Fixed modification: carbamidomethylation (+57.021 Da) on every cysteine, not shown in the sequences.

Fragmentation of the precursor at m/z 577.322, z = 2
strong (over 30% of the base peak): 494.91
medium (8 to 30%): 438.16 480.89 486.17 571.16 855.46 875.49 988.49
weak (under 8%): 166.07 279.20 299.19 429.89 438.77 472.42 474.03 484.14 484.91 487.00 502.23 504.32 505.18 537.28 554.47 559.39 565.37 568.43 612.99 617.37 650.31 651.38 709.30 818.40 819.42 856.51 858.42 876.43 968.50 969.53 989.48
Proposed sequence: NAITHLPAGIF
Confidence: firm, 99%
Elemental formula: C54H84N14O14
Monoisotopic mass: 1152.6291 Da
Cleavages seen: 7 of 10
Taxon: Homo sapiens
Measured neutral mass: 1152.629 Da
Order not fixed by the main ion series: N1-A2, T4-H5, P7-A8
Fragment matches: 166.07 (y1), 299.19 (b3), 438.16 (b9^2), 484.91 (y9^2), 494.91 (b10^2), 504.32 (y5), 505.18 (y5 M+1), 537.28 (b5), 568.43 (precursor-H2O^2), 650.31 (b6), 651.38 (b6 M+1), 818.40 (b8), 819.42 (b8 M+1), 855.46 (y8), 856.51 (y8 M+1), 875.49 (b9), 876.43 (b9 M+1), 968.50 (y9), 969.53 (y9 M+1), 988.49 (b10), 989.48 (b10 M+1)

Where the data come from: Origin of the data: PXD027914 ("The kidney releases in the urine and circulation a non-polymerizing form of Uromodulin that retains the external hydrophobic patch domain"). This sample is of Homo sapiens origin. Sample conditions: method: Orbitrap Fusion Lumos, chymotrypsin digest, CID. The protein sample was treated with chymotrypsin for digestion. Precursor fragmentation: CID. Expect fragment mass errors of up to 0.5 m/z.